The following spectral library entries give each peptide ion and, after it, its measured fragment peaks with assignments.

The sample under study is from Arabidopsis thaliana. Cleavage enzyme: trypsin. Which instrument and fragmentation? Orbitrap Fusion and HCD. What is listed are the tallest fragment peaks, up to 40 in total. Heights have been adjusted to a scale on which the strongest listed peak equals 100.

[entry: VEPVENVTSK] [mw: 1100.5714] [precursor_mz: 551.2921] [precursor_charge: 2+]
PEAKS
- 84.045 (5) [Imm-E-H2O]
- 84.081 (5) [Imm-K-NH3]
- 86.097 (9)
- 102.056 (14) [Imm-E]
- 129.104 (10) [y1-H2O]
- 130.087 (6) [y1-NH3]
- 147.115 (10) [y1]
- 169.136 (33)
- 175.121 (4)
- 181.629 (13)
- 183.114 (5)
- 197.113 (5)
- 197.131 (16)
- 201.126 (60) [a2]
- 229.122 (34) [b2]
- 234.146 (7) [y2]
- 294.185 (6)
- 301.131 (5)
- 326.175 (8) [b3]
- 335.197 (10) [y3]
- 343.168 (5) [int(VEN)]
- 343.215 (6)
- 413.307 (5)
- 428.741 (6)
- 437.245 (34) [y8++]
- 437.747 (100)
- 440.224 (8) [int(PVEN)]
- 512.297 (5)
- 540.295 (7)
- 548.311 (7) [y5]
- 572.325 (4)
- 622.315 (4)
- 623.320 (5)
- 659.342 (7) [y6-H2O]
- 677.358 (25) [y6]
- 678.362 (38)
- 776.425 (11) [y7]
- 777.431 (27)
- 873.484 (20) [y8]
- 874.484 (74)
END
Certainty: secure

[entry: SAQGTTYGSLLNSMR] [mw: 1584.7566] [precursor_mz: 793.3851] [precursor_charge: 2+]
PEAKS
- 101.071 (20) [Imm-Q]
- 110.071 (7)
- 129.102 (18)
- 131.081 (14) [a2]
- 136.075 (12) [Imm-Y]
- 147.112 (11)
- 154.746 (7)
- 159.076 (17) [b2]
- 165.018 (30)
- 175.119 (17) [y1]
- 181.623 (26)
- 181.643 (12)
- 183.029 (100)
- 186.087 (7) [int(QG)]
- 200.458 (9)
- 207.112 (26)
- 215.140 (11)
- 218.150 (8)
- 235.117 (8)
- 253.129 (21)
- 343.198 (9)
- 353.142 (10)
- 389.562 (9)
- 507.234 (16) [y4]
- 620.319 (17) [y5]
- 705.350 (18) [y13-H2O++]
- 708.301 (9)
- 733.401 (11) [y6]
- 775.376 (14)
- 779.348 (9)
- 820.435 (13) [y7]
- 877.458 (91) [y8]
- 878.473 (11)
- 921.449 (10)
- 1040.520 (57) [y9]
- 1141.568 (52) [y10]
- 1155.563 (48)
- 1242.604 (20) [y11]
- 1243.164 (9)
- 1299.641 (47) [y12]
END
Certainty: secure

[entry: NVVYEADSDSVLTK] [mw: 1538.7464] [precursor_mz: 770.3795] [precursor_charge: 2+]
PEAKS
- 95.064 (2)
- 127.086 (3)
- 129.102 (5) [y1-H2O]
- 136.075 (10) [Imm-Y]
- 141.102 (7)
- 147.112 (3) [y1]
- 169.097 (10)
- 181.620 (5)
- 186.123 (100) [a2]
- 214.118 (75) [b2]
- 234.657 (3)
- 235.144 (13) [int(VY-CO)]
- 248.161 (7) [y2]
- 263.139 (10) [int(VY)]
- 265.118 (3) [int(YE-CO)]
- 293.113 (6) [int(YE)]
- 313.188 (44) [b3]
- 361.244 (8) [y3]
- 361.296 (3)
- 383.111 (4)
- 392.183 (5) [int(VYE)]
- 460.309 (4) [y4]
- 547.347 (11) [y5]
- 671.348 (5)
- 674.328 (3)
- 688.322 (3)
- 738.394 (3)
- 742.419 (12)
- 749.403 (12) [y7]
- 864.435 (19) [y8]
- 935.472 (37) [y9]
- 1046.503 (6) [y10-H2O]
- 1064.513 (34) [y10]
- 1209.575 (4) [y11-H2O]
- 1227.578 (58) [y11]
- 1326.650 (38) [y12]
- 1519.716 (4)
END
Certainty: secure

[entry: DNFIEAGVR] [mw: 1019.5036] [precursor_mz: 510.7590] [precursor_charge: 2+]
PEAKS
- 84.044 (10) [Imm-E-H2O]
- 86.096 (64) [Imm-L/I]
- 120.081 (32) [Imm-F]
- 154.097 (19)
- 155.082 (22)
- 172.108 (18)
- 173.129 (16)
- 175.119 (24) [y1]
- 181.626 (22)
- 182.092 (19)
- 183.077 (9)
- 185.055 (10)
- 200.103 (10)
- 201.124 (11)
- 212.066 (9) [b2-H2O]
- 213.050 (9) [b2-NH3]
- 230.077 (46) [b2]
- 233.164 (15)
- 244.130 (9)
- 269.124 (13)
- 331.210 (8) [y3]
- 337.185 (11)
- 355.198 (14)
- 360.200 (24)
- 377.144 (12) [b3]
- 383.194 (11)
- 402.248 (22) [y4]
- 445.210 (11)
- 473.284 (42)
- 492.776 (19)
- 501.782 (100)
- 531.289 (79) [y5]
- 620.352 (47)
- 621.355 (70)
- 644.374 (57) [y6]
- 734.441 (25)
- 791.439 (21) [y7]
- 820.472 (24)
- 821.471 (82)
- 892.505 (13)
END
Certainty: secure

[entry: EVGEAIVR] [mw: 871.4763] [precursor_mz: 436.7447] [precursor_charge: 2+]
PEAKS
- 84.044 (10) [Imm-E-H2O]
- 84.081 (6)
- 86.096 (20) [Imm-L/I]
- 102.055 (25) [a1]
- 120.080 (10)
- 136.075 (40)
- 141.066 (8)
- 147.112 (6)
- 156.102 (10)
- 158.092 (6) [y1-NH3]
- 159.077 (16) [int(GE-CO)]
- 170.044 (6)
- 175.119 (41) [y1]
- 181.638 (7)
- 183.113 (62)
- 187.071 (36) [int(GE)]
- 201.088 (7) [int(EA)]
- 201.123 (79) [a2]
- 211.107 (19) [b2-H2O]
- 212.103 (8)
- 229.118 (7) [b2]
- 257.161 (15) [y2-NH3]
- 258.109 (26) [int(GEA)]
- 274.188 (26) [y2]
- 276.167 (6)
- 305.170 (9)
- 342.678 (6)
- 343.204 (9)
- 351.190 (13)
- 387.272 (27) [y3]
- 458.309 (85) [y4]
- 490.280 (10)
- 561.307 (7)
- 569.335 (6) [y5-H2O]
- 587.351 (8) [y5]
- 604.324 (11)
- 626.366 (8) [y6-H2O]
- 644.373 (100) [y6]
- 701.376 (14)
- 709.388 (6)
END
Certainty: secure

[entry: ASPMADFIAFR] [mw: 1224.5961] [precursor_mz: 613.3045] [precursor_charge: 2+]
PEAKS
- 86.096 (7) [Imm-L/I]
- 93.269 (2)
- 104.053 (3) [Imm-M]
- 120.081 (7) [Imm-F]
- 131.081 (7) [a2]
- 153.102 (24)
- 159.076 (6) [b2]
- 175.119 (8) [y1]
- 181.631 (7)
- 185.165 (4)
- 201.105 (39) [int(PM-CO)]
- 229.100 (25) [int(PM)]
- 233.165 (2)
- 238.119 (5) [b3-H2O]
- 256.129 (3) [b3]
- 300.138 (8) [int(PMA)]
- 302.098 (2)
- 311.171 (2)
- 322.188 (4) [y2]
- 352.045 (8)
- 353.049 (8)
- 376.197 (4) [y3-NH3]
- 387.171 (2) [b4]
- 393.225 (12) [y3]
- 415.166 (11) [int(PMAD)]
- 437.134 (4)
- 438.136 (7)
- 465.128 (2)
- 466.131 (5)
- 498.267 (5)
- 506.308 (11) [y4]
- 534.270 (48) [y9++]
- 549.202 (2)
- 562.234 (3) [int(PMADF)]
- 653.376 (36) [y5]
- 768.401 (34) [y6]
- 805.902 (3)
- 839.439 (100) [y7]
- 970.478 (51) [y8]
- 1067.530 (19) [y9]
END
Certainty: secure